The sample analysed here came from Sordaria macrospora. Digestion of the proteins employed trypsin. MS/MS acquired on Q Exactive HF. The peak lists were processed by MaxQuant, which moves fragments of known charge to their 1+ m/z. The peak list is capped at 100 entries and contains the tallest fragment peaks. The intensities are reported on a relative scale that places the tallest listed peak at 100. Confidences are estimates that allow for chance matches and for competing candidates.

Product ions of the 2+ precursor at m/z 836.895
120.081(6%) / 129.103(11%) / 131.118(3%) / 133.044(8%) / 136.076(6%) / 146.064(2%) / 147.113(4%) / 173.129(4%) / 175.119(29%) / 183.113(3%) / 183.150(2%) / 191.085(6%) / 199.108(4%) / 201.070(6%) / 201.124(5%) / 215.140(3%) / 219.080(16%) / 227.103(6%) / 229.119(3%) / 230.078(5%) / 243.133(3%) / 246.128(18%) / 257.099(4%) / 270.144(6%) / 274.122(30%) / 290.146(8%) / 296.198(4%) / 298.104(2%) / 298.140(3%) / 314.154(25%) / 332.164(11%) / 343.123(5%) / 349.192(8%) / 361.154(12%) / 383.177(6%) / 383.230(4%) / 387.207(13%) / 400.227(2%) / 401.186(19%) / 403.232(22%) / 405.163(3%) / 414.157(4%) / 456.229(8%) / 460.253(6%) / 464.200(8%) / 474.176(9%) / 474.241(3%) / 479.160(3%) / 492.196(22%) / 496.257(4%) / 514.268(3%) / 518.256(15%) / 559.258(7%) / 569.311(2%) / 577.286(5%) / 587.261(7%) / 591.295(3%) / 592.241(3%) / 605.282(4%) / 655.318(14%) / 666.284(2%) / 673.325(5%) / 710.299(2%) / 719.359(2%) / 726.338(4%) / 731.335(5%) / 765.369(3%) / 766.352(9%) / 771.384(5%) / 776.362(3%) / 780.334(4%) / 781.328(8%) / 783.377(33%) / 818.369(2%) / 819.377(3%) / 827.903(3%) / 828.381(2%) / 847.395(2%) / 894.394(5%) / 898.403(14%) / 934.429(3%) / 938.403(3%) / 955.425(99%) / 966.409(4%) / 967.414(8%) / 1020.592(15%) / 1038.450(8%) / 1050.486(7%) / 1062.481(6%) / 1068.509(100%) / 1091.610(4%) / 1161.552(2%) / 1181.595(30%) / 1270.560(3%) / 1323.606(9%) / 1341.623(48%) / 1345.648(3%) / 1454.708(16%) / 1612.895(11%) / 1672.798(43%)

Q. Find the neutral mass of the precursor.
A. 1671.775 Da, calculated as (m/z − 1.00728) × 2.

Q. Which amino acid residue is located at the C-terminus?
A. Arginine, written R.

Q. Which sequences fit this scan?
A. MSIC[Carbamidomethyl]ILGDQHDIDR (confident)

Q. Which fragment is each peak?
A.
  175.119 y1+
  290.146 y2+
  403.232 y3+
  518.256 y4+
  655.318 y5+
  783.377 y6+
  898.403 y7+
  955.425 y8+
  1068.509 y9+
  1181.595 y10+
  591.295 y10++
  1341.623 y11+
  1454.708 y12+
  219.080 b2+
  332.164 b3+
  492.196 b4+
  605.282 b5+
  1270.560 b11+
  765.369 y6-H2O+
  766.352 y6-NH3+
  938.403 y8-NH3+
  1323.606 y11-H2O+
  201.070 b2-H2O+
  314.154 b3-H2O+
  191.085 a2+
  464.200 a4+
  577.286 a5+
  828.381 p-NH3++
  173.129 int SI-CO
  183.113 int SI-H2O
  201.124 int SI
  229.119 int DI
  246.128 int IC[Carbamidomethyl]-CO
  274.122 int IC[Carbamidomethyl]
  361.154 int SIC[Carbamidomethyl]
  387.207 int IC[Carbamidomethyl]I
  474.241 int SIC[Carbamidomethyl]I
  133.044 Imm-C(cam)

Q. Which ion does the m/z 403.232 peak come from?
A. The signal at m/z 403.232 is annotated y3+: the last 3 residues (IDR), charge 1+.

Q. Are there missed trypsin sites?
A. Missed sites: 0.